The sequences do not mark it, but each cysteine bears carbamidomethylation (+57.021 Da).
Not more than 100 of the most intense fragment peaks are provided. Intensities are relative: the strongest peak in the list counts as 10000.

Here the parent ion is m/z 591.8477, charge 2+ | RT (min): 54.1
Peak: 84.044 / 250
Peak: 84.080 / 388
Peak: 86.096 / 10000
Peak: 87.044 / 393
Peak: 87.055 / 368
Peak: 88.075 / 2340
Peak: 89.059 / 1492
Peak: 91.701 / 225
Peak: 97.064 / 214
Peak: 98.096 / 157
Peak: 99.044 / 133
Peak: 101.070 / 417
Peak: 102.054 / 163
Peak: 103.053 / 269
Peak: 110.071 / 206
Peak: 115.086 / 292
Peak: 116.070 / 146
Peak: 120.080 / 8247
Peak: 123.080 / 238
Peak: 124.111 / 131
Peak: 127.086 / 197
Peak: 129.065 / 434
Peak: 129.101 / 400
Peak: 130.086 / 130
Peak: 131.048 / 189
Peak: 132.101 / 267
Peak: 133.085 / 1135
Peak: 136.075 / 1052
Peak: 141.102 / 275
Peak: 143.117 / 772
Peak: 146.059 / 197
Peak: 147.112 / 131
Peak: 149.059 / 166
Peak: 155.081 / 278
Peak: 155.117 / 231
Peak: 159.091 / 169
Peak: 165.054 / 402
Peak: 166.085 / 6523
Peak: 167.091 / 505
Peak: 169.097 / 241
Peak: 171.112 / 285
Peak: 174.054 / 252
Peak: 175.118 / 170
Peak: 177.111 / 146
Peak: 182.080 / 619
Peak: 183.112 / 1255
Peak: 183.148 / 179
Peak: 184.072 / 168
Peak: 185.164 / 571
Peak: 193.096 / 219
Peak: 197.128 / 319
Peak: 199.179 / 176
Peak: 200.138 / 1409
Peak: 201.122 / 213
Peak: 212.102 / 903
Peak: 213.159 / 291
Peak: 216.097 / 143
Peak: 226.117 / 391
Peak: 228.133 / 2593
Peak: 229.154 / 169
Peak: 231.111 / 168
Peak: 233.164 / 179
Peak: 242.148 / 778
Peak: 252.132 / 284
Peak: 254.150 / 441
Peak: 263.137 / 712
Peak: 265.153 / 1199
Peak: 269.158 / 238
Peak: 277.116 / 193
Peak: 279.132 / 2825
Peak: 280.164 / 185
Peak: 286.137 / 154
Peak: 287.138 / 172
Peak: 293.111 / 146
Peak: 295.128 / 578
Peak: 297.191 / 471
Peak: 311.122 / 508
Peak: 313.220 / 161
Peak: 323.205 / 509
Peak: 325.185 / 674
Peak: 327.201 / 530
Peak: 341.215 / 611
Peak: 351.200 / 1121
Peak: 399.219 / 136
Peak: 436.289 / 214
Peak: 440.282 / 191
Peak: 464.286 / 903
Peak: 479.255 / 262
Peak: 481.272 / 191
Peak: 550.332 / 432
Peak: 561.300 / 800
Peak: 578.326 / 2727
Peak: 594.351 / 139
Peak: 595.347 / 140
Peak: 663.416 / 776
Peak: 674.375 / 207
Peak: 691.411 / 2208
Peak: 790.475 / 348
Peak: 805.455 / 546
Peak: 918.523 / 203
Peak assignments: 166.085 [y1], 265.153 [y2], 129.065 [b2], 228.133 [b3], 325.185 [b4], 479.255 [b6], 578.326 [b7], 691.411 [b8], 805.455 [b9], 101.070 [a2], 200.138 [a3], 297.191 [a4], 550.332 [a7], 663.416 [a8], 127.086 [int PG-CO], 155.081 [int PG], 185.164 [int VI-CO], 197.128 [int VP], 213.159 [int VI], 252.132 [int PPG], 254.150 [int GVP], 327.201 [int VIN], 341.215 [int INI], 351.200 [int GVPP], 440.282 [int VINI], 464.286 [int PPGVI], 481.272 [int PGVIN], 86.096 [imm(L/I)], 87.055 [imm(N)], 120.080 [imm(F)], 167.091 [y1 iso1]
Possible sequences:
* AGVPPGVINIVF: 99%
Theoretical neutral mass: 1181.6808 Da
Precursor mass error: +0.0 ppm
Explained intensity: 62%
Backbone bonds with an ion: 9 of 11
Measured neutral mass: 1181.681 Da
Cleavage: one end was not made by the enzyme

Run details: Protease: trypsin. Method used for fragmentation: HCD.